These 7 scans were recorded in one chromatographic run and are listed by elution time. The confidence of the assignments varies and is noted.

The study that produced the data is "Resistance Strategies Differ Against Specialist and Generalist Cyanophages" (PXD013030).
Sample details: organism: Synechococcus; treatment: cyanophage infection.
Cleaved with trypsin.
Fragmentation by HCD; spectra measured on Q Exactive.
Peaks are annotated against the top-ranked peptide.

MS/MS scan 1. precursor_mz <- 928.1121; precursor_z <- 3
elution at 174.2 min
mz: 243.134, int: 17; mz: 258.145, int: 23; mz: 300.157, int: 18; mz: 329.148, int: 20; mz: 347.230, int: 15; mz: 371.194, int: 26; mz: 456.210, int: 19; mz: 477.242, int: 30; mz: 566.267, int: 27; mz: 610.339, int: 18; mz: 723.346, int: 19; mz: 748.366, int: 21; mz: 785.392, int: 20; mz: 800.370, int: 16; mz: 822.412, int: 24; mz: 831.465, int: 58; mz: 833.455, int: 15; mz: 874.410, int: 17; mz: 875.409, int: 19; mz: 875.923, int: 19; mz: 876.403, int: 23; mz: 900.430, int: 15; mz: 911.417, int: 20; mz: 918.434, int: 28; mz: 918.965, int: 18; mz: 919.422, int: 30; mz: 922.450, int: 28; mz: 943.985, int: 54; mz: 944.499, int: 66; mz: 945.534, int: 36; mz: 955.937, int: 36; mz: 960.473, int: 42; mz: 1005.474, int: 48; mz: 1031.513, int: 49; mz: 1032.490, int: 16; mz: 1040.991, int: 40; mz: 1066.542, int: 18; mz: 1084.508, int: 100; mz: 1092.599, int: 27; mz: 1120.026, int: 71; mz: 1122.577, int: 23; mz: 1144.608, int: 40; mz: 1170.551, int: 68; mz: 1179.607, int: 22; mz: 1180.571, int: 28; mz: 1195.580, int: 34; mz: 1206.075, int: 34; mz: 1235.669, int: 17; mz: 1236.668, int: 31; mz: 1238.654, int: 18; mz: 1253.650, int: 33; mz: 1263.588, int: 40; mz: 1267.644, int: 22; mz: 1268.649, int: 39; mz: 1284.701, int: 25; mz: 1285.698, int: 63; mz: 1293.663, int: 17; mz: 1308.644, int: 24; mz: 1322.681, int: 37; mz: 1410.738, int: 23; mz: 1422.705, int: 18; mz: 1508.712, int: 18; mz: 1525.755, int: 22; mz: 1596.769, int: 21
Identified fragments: 1084.508 -> y20++ | 1120.026 -> y21++ | 1170.551 -> y22++ | 1005.474 -> y18++ | 1040.991 -> y19++ | 1263.588 -> y24++ | 955.937 -> y17++ | 1206.075 -> y23++ | 922.450 -> y8 | 371.194 -> b4 | 1308.644 -> y12 | 258.145 -> internal SAV | 785.392 -> y7 | 875.923 -> y16++ | 1508.712 -> y14 | 300.157 -> internal ALD
Candidate peptides:
1. AALDATASAVC[+57.0215]ELAESEGLHSHAESVR at M+1: 0.99
Molecular formula: C114H185N35O44S
Bonds covered: 13 of 26
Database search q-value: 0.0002
Neutral mass: 2781.314 Da (M+1 peak)
Order taken from the database: A1-L3, E12-L13, A14-E15, S16-L19, S21-R27

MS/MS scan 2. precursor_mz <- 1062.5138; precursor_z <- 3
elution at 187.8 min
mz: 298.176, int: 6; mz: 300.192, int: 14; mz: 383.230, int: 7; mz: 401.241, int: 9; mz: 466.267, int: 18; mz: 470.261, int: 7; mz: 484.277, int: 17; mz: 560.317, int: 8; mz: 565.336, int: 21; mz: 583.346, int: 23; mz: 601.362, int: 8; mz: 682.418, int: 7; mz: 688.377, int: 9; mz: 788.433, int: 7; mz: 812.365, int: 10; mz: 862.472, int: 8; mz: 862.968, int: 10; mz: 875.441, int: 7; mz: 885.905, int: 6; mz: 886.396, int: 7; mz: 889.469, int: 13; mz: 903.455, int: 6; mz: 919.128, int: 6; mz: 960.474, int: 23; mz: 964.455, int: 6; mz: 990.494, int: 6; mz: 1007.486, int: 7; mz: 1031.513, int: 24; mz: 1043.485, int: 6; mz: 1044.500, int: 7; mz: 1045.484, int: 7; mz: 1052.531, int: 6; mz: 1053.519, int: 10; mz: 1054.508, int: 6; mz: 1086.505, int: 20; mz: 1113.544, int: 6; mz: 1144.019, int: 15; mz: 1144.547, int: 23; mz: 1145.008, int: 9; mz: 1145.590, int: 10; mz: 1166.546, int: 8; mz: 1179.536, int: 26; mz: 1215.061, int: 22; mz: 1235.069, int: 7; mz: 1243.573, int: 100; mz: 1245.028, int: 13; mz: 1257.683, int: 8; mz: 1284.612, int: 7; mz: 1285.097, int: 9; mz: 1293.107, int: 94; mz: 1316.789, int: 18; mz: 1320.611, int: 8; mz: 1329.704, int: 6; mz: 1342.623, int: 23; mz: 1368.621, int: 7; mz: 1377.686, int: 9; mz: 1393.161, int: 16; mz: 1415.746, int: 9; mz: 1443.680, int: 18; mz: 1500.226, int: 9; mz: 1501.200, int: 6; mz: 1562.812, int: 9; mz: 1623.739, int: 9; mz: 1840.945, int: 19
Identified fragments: 1243.573 -> y24++ | 1293.107 -> y25++ | 1179.536 -> y22++ | 583.346 -> b6-H2O | 1342.623 -> y26++ | 1215.061 -> y23++ | 1086.505 -> y20++ | 1443.680 -> y28++ | 484.277 -> b5-H2O | 1393.161 -> y27++ | 1144.019 -> y21++ | 300.192 -> b3 | 812.365 -> y15++ | 401.241 -> b4 | 688.377 -> y6 | 1562.812 -> b16 | 1623.739 -> y15 | 1500.226 -> y29++ | 1415.746 -> b15 | 601.362 -> b6 | 560.317 -> y5 | 1166.546 -> y10 | 1368.621 -> y12 | 682.418 -> b7-H2O | 1235.069 -> y24-NH3++ | 1007.486 -> y18++ | 383.230 -> b4-H2O | 885.905 -> y16++
Candidate peptides:
1. SVITTVVGAADSASRFPSASDM[+31.9898]ESVQGSIQR: 0.85
Molecular formula: C131H217N39O51S
Precursor error: -3.5 ppm
Bonds covered: 17 of 30
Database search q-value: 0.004
Neutral mass: 3184.520 Da
Order taken from the database: S1-V2, S12-A13, S14-R15, P17-A19, S20-D21, M22-V25, G27-R31

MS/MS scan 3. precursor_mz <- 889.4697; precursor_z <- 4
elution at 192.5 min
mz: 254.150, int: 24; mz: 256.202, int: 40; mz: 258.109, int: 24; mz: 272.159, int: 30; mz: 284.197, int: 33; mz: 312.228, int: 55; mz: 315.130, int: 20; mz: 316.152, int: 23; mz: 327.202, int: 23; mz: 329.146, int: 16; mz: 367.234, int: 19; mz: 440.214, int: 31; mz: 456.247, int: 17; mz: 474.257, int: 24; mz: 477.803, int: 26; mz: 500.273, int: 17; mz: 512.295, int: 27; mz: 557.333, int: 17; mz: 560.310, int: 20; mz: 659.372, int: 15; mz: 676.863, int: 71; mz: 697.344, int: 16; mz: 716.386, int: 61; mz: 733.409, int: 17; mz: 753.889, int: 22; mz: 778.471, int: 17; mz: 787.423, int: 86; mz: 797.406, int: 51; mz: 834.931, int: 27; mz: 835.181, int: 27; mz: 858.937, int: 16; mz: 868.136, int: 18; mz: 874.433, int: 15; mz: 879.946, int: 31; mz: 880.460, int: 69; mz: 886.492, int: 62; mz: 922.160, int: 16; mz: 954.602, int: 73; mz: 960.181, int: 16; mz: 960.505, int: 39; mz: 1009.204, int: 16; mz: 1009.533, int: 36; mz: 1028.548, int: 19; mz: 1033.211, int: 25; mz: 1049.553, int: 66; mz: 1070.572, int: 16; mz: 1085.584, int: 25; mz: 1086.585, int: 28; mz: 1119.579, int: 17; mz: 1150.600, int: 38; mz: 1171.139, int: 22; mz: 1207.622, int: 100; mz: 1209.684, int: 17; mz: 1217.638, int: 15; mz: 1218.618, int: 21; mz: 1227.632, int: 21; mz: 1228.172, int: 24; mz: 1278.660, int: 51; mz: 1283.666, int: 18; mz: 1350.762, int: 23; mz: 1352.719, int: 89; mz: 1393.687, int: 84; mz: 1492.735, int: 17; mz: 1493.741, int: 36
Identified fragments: 954.602 -> y9 | 1009.533 -> y28+++ iso1 | 477.803 -> y9++ | 327.202 -> b3 | 1171.139 -> y23++ | 456.247 -> b4 | 1009.204 -> y28+++ | 922.160 -> y26+++ | 960.181 -> y27+++
Candidate peptides:
1. VVQEAFNYM[+15.9949]LSDAAQDKAPSLGFVPLKGDILAK at M+3: 0.55
2. VVQEAFN[+0.9840]YM[+15.9949]LSDAAQDKAPSLGFVPLKGDILAK at M+2: 0.05
Neutral mass: 3553.850 Da (M+3 peak)

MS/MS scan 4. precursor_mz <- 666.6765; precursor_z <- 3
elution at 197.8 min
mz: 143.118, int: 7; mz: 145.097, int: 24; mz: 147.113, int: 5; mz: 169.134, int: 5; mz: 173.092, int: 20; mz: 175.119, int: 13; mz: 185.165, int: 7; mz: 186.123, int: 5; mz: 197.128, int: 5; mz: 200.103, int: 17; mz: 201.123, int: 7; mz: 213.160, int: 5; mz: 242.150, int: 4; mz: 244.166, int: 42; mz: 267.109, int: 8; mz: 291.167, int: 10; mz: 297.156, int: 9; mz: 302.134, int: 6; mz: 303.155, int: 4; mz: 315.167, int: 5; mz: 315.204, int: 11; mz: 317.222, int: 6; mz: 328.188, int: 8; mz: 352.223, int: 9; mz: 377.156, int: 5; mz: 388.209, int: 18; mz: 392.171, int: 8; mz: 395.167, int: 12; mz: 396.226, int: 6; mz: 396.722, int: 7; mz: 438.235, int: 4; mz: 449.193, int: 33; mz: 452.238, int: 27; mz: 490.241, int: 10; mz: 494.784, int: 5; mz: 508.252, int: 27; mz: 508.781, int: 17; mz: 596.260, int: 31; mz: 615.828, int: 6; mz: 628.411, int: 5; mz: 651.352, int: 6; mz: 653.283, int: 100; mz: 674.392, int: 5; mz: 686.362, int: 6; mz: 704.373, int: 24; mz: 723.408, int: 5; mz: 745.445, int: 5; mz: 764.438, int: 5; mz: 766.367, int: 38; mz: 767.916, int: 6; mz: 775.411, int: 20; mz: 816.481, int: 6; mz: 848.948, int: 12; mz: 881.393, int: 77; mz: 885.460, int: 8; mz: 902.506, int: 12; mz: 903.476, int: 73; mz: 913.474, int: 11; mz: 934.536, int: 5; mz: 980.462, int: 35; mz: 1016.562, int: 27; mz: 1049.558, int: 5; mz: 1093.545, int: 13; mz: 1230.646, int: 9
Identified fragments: 653.283 -> y6 | 881.393 -> y8 | 903.476 -> b8 | 766.367 -> y7 | 980.462 -> y9 | 449.193 -> y4 | 596.260 -> y5 | 452.238 -> b8++ | 508.252 -> b4 | 1016.562 -> b9 | 704.373 -> b6 | 775.411 -> b7 | 388.209 -> b7++ | 200.103 -> internal AQ | 508.781 -> b9++ | 175.119 -> y1 | 1093.545 -> y10 | 395.167 -> b3 | 490.241 -> b4-H2O | 1230.646 -> b11 | 392.171 -> y3 | 328.188 -> internal LVD | 267.109 -> b2 | 885.460 -> b8-H2O | 185.165 -> internal LV-CO | 686.362 -> b6-H2O | 396.226 -> internal PVAQ | 615.828 -> b11++ | 169.134 -> internal PV-CO | 377.156 -> b3-H2O | 213.160 -> internal LV | 197.128 -> internal PV | 303.155 -> b5++ | 242.150 -> internal QL
Candidate peptides:
1. EHQLPVAQLVDLGFGGC[+57.0215]R at M+2: 0.99
Molecular formula: C87H138N26O26S
Bonds covered: 15 of 17
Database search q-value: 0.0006
Neutral mass: 1997.008 Da (M+2 peak)
Order taken from the database: E1-H2, G16-C17

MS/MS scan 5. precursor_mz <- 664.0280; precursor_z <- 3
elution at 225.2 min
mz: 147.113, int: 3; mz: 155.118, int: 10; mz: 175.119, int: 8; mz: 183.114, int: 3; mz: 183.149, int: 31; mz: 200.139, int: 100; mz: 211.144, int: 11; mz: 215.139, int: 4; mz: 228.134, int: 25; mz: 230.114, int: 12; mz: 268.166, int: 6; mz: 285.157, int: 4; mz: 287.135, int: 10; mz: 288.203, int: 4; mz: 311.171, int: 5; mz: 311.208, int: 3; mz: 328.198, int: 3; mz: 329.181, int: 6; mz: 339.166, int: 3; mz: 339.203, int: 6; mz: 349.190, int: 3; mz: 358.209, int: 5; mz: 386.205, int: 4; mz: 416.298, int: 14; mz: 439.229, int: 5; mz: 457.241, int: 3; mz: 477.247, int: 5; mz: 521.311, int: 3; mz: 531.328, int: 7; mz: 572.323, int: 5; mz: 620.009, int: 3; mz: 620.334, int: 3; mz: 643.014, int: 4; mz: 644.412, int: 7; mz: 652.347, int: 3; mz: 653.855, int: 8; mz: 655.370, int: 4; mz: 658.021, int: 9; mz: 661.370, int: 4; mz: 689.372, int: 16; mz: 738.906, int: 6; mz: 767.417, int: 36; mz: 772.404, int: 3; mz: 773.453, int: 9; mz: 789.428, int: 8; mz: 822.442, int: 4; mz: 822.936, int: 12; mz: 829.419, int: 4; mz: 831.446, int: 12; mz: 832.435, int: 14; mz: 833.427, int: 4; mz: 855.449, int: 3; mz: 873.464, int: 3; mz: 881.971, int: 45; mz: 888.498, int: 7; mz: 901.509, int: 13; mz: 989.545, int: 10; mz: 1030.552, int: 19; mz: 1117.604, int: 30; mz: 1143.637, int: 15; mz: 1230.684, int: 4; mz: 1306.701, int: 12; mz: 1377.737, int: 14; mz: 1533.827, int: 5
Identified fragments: 200.139 -> a2 | 881.971 -> y15++ | 767.417 -> y13++ | 228.134 -> b2 | 1030.552 -> y8 | 689.372 -> y11++ | 1143.637 -> y9 | 1377.737 -> y11 | 416.298 -> y3 | 901.509 -> y7 | 1306.701 -> y10 | 230.114 -> internal TQ | 822.936 -> y14-NH3++ | 831.446 -> y14++ | 287.135 -> internal TQG | 773.453 -> y6 | 658.021 -> parent-H2O+++ | 653.855 -> y10++ | 175.119 -> y1 | 644.412 -> y5 | 531.328 -> y4 | 329.181 -> b3 | 738.906 -> y12++ | 1533.827 -> y13 | 572.323 -> y9++ | 311.171 -> b3-H2O | 439.229 -> b4-H2O | 822.442 -> y14-H2O++ | 215.139 -> internal LT | 285.157 -> internal QGV | 288.203 -> y2 | 829.419 -> b8-H2O | 386.205 -> internal TQGV | 873.464 -> y15-NH3++ | 457.241 -> b4
Candidate peptides:
1. [+57.0215]-GLTQGVAYLEQEIDKLR: 0.60
Neutral mass: 1989.062 Da

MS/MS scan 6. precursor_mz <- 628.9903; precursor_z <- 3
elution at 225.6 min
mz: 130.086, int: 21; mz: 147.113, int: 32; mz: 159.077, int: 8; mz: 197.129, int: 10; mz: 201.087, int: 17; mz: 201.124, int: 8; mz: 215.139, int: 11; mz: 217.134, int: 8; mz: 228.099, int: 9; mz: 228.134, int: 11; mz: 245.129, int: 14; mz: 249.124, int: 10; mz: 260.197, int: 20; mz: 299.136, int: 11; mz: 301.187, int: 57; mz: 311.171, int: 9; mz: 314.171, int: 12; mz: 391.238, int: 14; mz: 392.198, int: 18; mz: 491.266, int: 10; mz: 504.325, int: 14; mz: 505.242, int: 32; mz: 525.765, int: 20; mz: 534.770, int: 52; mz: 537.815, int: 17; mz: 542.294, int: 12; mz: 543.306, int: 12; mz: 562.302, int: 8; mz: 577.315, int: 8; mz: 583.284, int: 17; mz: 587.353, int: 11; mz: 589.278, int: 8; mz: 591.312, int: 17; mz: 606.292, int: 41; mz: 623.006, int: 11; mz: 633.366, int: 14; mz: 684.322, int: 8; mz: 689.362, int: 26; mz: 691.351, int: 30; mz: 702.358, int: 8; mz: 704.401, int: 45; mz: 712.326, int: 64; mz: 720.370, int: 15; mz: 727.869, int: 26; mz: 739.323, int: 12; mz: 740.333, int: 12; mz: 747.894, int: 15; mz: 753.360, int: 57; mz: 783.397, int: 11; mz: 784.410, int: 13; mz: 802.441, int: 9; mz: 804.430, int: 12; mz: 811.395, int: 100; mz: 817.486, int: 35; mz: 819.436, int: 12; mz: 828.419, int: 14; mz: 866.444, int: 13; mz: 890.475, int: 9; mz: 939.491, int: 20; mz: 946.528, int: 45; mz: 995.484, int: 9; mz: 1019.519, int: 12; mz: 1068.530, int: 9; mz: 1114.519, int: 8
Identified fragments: 753.360 -> y7 | 301.187 -> y3 | 606.292 -> y6 | 147.113 -> y1 | 505.242 -> y5 | 689.362 -> y7-CH4SO | 130.086 -> y1-NH3 | 392.198 -> internal PFF | 720.370 -> b6 | 866.444 -> y8 | 314.171 -> internal AEI | 542.294 -> y6-CH4SO | 1019.519 -> b9 | 819.436 -> b7 | 491.266 -> internal PFFV | 995.484 -> y9 | 802.441 -> y8-CH4SO | 311.171 -> b3-H2O | 890.475 -> b8 | 702.358 -> b6-H2O | 562.302 -> internal PFFVA | 201.124 -> b2
Candidate peptides:
1. LSQPFFVAEIFTGM[+15.9949]PGK: 0.99
Molecular formula: C89H133N19O24S
Precursor error: -0.0 ppm
Bonds covered: 10 of 16
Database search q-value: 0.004
Neutral mass: 1883.949 Da
Order taken from the database: L1-S2, Q3-F6, G13-M14, P15-G16

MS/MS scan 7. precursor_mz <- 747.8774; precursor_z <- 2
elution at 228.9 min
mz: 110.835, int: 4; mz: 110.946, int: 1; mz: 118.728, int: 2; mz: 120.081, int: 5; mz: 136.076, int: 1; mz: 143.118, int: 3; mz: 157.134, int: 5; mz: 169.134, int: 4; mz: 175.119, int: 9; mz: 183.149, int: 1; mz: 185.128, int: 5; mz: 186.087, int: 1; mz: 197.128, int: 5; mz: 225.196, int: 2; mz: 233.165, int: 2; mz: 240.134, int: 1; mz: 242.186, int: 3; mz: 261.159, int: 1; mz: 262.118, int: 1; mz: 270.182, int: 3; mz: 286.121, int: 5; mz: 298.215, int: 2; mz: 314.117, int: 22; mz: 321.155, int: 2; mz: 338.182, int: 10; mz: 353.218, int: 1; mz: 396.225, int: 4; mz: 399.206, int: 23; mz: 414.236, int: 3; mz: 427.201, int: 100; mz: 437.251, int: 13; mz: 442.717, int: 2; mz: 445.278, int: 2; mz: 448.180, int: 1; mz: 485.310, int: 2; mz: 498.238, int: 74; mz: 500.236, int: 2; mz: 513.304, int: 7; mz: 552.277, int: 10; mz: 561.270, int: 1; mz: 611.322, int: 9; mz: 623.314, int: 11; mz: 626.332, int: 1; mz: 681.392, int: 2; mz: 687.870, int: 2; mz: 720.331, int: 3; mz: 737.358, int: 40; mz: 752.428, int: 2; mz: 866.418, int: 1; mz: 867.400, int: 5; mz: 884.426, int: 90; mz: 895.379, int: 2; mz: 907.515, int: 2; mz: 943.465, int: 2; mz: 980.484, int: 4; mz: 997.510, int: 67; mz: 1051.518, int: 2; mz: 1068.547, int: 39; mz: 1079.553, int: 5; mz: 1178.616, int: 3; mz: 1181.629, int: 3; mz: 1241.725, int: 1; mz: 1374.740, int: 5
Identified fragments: 427.201 -> b4 | 884.426 -> y7 | 498.238 -> b5 | 997.510 -> y8 | 737.358 -> y6 | 1068.547 -> y9 | 399.206 -> a4 | 314.117 -> b3 | 437.251 -> y3 | 623.314 -> y5 | 338.182 -> y2 | 552.277 -> y4 | 175.119 -> y1 | 611.322 -> b6 | 120.081 -> imm. F | 185.128 -> internal LA | 157.134 -> internal LA-CO | 867.400 -> y7-NH3 | 286.121 -> a3 | 980.484 -> y8-NH3 | 1181.629 -> y10 | 720.331 -> y6-NH3 | 1051.518 -> y9-NH3 | 943.465 -> b9 | 298.215 -> internal LLA | 233.165 -> internal LF-CO | 445.278 -> internal LALF | 321.155 -> y2-NH3 | 442.717 -> y7++ | 448.180 -> internal FNAD | 262.118 -> internal FN | 186.087 -> internal NA | 136.076 -> imm. Y | 261.159 -> internal LF | 866.418 -> y7-H2O
Candidate peptides:
1. C[+39.9949]GLLALFNADVYR: 0.70
Neutral mass: 1493.740 Da